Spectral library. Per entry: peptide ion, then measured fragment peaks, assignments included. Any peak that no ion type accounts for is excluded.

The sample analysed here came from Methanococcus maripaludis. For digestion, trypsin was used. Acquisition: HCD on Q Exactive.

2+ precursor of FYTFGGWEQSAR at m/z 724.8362
1. 101.072,3 "immonium Q"
2. 120.081,72 "immonium F"
3. 136.076,81 "immonium Y"
4. 158.093,3 "y(1)-NH3"
5. 159.092,7 "immonium W"
6. 175.119,22 "y(1)"
7. 177.103,2 "internal-FG-CO"
8. 205.098,2 "internal-FG"
9. 221.129,29 "internal-TF-CO"
10. 231.114,3 "internal-TF-H2O"
11. 237.124,4 "internal-YT-CO"
12. 244.109,2 "internal-GW"
13. 246.157,5 "y(2)"
14. 247.109,4 "internal-YT-H2O"
15. 249.124,7 "internal-TF"
16. 262.120,3 "internal-FGG"
17. 265.119,9 "internal-YT"
18. 283.145,95 "a(2)"
19. 287.136,8 "internal-QSA"
20. 301.130,2 "internal-GGW"
21. 306.145,3 "internal-TFG"
22. 311.140,39 "b(2)"
23. 333.189,8 "y(3)"
24. 394.177,26 "b(3)-H2O"
25. 412.188,14 "b(3)"
26. 461.248,18 "y(4)"
27. 519.244,2 "y(9) 2+"
28. 560.764,4 "y(10)-H2O 2+"
29. 590.291,21 "y(5)"
30. 642.293,3 "y(11)-H2O 2+"
31. 776.369,11 "y(6)"
32. 833.392,33 "y(7)"
33. 872.403,2 "y(8)-H2O"
34. 873.387,3 "y(8)-NH3"
35. 890.413,100 "y(8)"
36. 1037.483,59 "y(9)"
37. 1120.515,3 "y(10)-H2O"
38. 1138.531,80 "y(10)"
39. 1301.593,5 "y(11)"
Confidence in the match: 99%

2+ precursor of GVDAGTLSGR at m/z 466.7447
1. 72.082,24 "immonium V"
2. 86.097,4 "immonium L/I"
3. 88.040,2 "immonium D"
4. 112.087,2 "immonium R-NH3"
5. 129.103,100 "a(2)"
6. 141.066,1 "internal-GT-H2O"
7. 157.097,39 "b(2)"
8. 158.093,2 "y(1)-NH3"
9. 159.077,10 "internal-GT"
10. 175.119,6 "y(1)"
11. 187.072,7 "internal-DA"
12. 215.103,2 "internal-VD"
13. 215.114,1 "y(2)-NH3"
14. 232.141,3 "y(2)"
15. 244.093,3 "internal-DAG"
16. 258.151,1 "y(5)-H2O 2+"
17. 272.124,29 "b(3)"
18. 286.661,4 "y(6)-H2O 2+"
19. 302.147,4 "y(3)-NH3"
20. 315.167,3 "a(4)"
21. 319.173,11 "y(3)"
22. 322.180,2 "y(7)-H2O 2+"
23. 343.161,2 "b(4)"
24. 345.141,2 "internal-DAGT"
25. 379.694,3 "y(8)-H2O 2+"
26. 415.230,1 "y(4)-NH3"
27. 432.258,12 "y(4)"
28. 457.739,2 "precursor-H2O 2+"
29. 515.295,1 "y(5)-H2O"
30. 533.305,11 "y(5)"
31. 572.316,7 "y(6)-H2O"
32. 573.306,2 "y(6)-NH3"
33. 590.327,46 "y(6)"
34. 643.354,4 "y(7)-H2O"
35. 661.364,23 "y(7)"
36. 776.391,31 "y(8)"
Confidence in the match: 99%

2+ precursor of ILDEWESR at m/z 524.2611
1. 84.045,3 "immonium E-H2O"
2. 86.097,100 "immonium L/I"
3. 112.087,1 "immonium R-NH3"
4. 158.093,2 "y(1)-NH3"
5. 159.092,1 "immonium W"
6. 175.119,9 "y(1)"
7. 199.181,15 "a(2)"
8. 227.176,3 "b(2)"
9. 262.152,4 "y(2)"
10. 391.195,1 "y(3)"
11. 577.273,4 "y(4)"
12. 706.316,3 "y(5)"
13. 804.317,2 "y(6)-NH3"
14. 821.344,16 "y(6)"
15. 934.428,5 "y(7)"
Confidence in the match: 99%

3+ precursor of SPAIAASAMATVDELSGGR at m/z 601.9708
1. 155.082,6 "internal-AT-H2O"
2. 157.098,9 "a(2)"
3. 157.134,3 "internal-AI-CO"
4. 158.093,3 "y(1)-NH3"
5. 159.077,3 "internal-AS"
6. 169.098,6 "internal-PA"
7. 173.092,4 "internal-AT"
8. 173.129,13 "internal-TV-CO"
9. 175.119,16 "y(1)"
10. 185.092,11 "b(2)"
11. 185.129,4 "internal-AI"
12. 201.124,7 "internal-TV"
13. 212.104,3 "internal-AAS-H2O"
14. 215.104,3 "internal-VD"
15. 215.115,3 "y(2)-NH3"
16. 217.082,4 "internal-DE-CO"
17. 230.115,3 "internal-AAS"
18. 232.141,4 "y(2)"
19. 238.119,4 "b(3)-H2O"
20. 245.077,10 "internal-DE"
21. 256.130,22 "b(3)"
22. 272.137,4 "y(3)-NH3"
23. 282.182,6 "internal-PAI"
24. 289.163,20 "y(3)"
25. 301.151,3 "y(6)-NH3 2+"
26. 316.150,3 "internal-TVD"
27. 341.219,6 "a(4)"
28. 344.146,3 "internal-VDE"
29. 351.203,3 "b(4)-H2O"
30. 353.219,5 "internal-PAIA"
31. 359.168,5 "y(4)-NH3"
32. 361.155,3 "internal-ASAM"
33. 369.214,11 "b(4)"
34. 376.195,40 "y(4)"
35. 422.242,3 "b(5)-H2O"
36. 424.256,3 "internal-PAIAA"
37. 440.251,9 "b(5)"
38. 483.293,3 "a(6)"
39. 489.279,38 "y(5)"
40. 493.277,5 "b(6)-H2O"
41. 493.750,2 "y(10)-H2O 2+"
42. 511.290,12 "b(6)"
43. 580.312,15 "b(7)-H2O"
44. 598.321,5 "b(7)"
45. 600.312,5 "y(6)-H2O"
46. 618.322,40 "y(6)"
47. 651.347,23 "b(8)-H2O"
48. 669.358,19 "b(8)"
49. 715.338,3 "y(7)-H2O"
50. 733.349,100 "y(7)"
51. 782.391,4 "b(9)-H2O"
52. 800.399,12 "b(9)"
53. 832.417,32 "y(8)"
54. 871.435,4 "b(10)"
55. 933.465,20 "y(9)"
56. 954.474,6 "b(11)-H2O"
57. 986.491,12 "y(10)-H2O"
58. 1004.502,10 "y(10)"
59. 1117.530,4 "y(11)-H2O"
60. 1188.568,3 "y(12)-H2O"
Confidence in the match: 99%

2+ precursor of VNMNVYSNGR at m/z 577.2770
1. 87.056,14 "immonium N"
2. 104.054,16 "immonium M"
3. 112.087,20 "immonium R-NH3"
4. 136.076,45 "immonium Y"
5. 158.093,14 "y(1)-NH3"
6. 175.119,100 "y(1)"
7. 186.124,15 "a(2)"
8. 197.092,13 "b(2)-NH3"
9. 214.119,59 "b(2)"
10. 215.114,15 "y(2)-NH3"
11. 345.161,13 "b(3)"
12. 433.216,35 "y(4)"
13. 459.200,10 "b(4)"
14. 596.280,78 "y(5)"
15. 695.349,37 "y(6)"
16. 809.390,48 "y(7)"
17. 940.427,36 "y(8)"
18. 1054.479,10 "y(9)"
Confidence in the match: 99%

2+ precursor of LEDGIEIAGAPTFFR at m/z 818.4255
1. 120.081,8 "immonium F"
2. 143.118,9 "internal-GI-CO"
3. 157.134,3 "internal-IA-CO"
4. 171.113,8 "internal-GI"
5. 175.119,23 "y(1)"
6. 185.129,3 "internal-IA"
7. 200.104,2 "internal-AGA"
8. 215.140,25 "a(2)"
9. 225.124,3 "b(2)-H2O"
10. 227.067,3 "internal-ED-H2O"
11. 242.150,3 "internal-IAG"
12. 243.134,26 "b(2)"
13. 245.077,2 "internal-ED"
14. 286.140,20 "internal-DGI"
15. 300.156,9 "internal-GIE"
16. 302.099,9 "internal-EDG"
17. 322.188,5 "y(2)"
18. 356.219,3 "internal-IEI"
19. 358.161,10 "b(3)"
20. 387.188,9 "a(4)"
21. 397.173,13 "b(4)-H2O"
22. 413.239,5 "internal-GIEI"
23. 415.183,32 "b(4)"
24. 500.272,20 "a(5)"
25. 510.258,3 "b(5)-H2O"
26. 528.267,10 "b(5)"
27. 629.315,5 "a(6)"
28. 639.300,5 "b(6)-H2O"
29. 650.330,10 "y(5)-NH3"
30. 657.309,10 "b(6)"
31. 667.357,36 "y(5)"
32. 721.368,3 "y(6)-NH3"
33. 738.396,12 "y(6)"
34. 778.394,3 "y(7)-NH3"
35. 795.416,77 "y(7)"
36. 866.453,100 "y(8)"
37. 979.537,53 "y(9)"
38. 1090.562,7 "y(10)-H2O"
39. 1108.581,73 "y(10)"
40. 1221.664,7 "y(11)"
41. 1278.686,8 "y(12)"
42. 1279.687,8 "y(12) iso1"
43. 1393.714,13 "y(13)"
Confidence in the match: 99%